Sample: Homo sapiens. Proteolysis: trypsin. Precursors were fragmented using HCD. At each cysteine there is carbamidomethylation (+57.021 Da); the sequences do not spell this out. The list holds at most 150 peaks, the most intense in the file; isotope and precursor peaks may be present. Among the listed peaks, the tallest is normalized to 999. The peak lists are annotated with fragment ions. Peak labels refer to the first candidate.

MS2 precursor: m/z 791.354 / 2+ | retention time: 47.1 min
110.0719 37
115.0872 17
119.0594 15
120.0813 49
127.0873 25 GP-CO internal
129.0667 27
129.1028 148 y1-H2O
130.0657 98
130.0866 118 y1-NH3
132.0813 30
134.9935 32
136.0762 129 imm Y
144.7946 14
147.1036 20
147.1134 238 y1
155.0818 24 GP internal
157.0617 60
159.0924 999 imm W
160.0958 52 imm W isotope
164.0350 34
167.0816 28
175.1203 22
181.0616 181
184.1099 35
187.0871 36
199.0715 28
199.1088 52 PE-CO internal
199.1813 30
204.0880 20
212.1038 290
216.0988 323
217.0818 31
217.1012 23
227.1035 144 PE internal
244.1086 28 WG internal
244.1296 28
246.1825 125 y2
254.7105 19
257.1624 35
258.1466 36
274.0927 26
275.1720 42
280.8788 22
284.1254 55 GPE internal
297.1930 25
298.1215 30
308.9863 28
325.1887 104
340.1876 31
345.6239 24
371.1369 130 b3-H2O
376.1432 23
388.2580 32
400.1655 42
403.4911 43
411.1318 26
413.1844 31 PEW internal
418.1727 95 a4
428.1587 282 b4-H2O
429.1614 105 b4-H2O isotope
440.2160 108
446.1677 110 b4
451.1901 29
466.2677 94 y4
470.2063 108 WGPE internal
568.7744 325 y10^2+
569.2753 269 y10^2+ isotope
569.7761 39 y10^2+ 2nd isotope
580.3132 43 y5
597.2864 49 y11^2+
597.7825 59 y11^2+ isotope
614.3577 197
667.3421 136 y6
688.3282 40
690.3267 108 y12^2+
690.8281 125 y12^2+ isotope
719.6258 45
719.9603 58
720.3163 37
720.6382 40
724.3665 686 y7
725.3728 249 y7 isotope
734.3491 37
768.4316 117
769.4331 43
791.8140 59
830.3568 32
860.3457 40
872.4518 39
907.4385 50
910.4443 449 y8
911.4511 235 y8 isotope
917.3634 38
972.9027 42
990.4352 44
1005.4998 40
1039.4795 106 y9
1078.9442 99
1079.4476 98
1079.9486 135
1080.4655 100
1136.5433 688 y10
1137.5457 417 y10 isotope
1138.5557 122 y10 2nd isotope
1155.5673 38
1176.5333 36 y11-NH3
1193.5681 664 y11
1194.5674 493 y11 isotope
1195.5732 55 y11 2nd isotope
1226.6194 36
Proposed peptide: N(+0.98)SWGPEWGSNGYVK
How sure: confident, 99%
Other contenders: n/a
Modified residues: deamidation on N1; Cleavages seen: 11 of 13; Protein: Cathepsin L2 (CTSV, O60911); Taxon: Homo sapiens; Precursor neutral mass: 1580.693 Da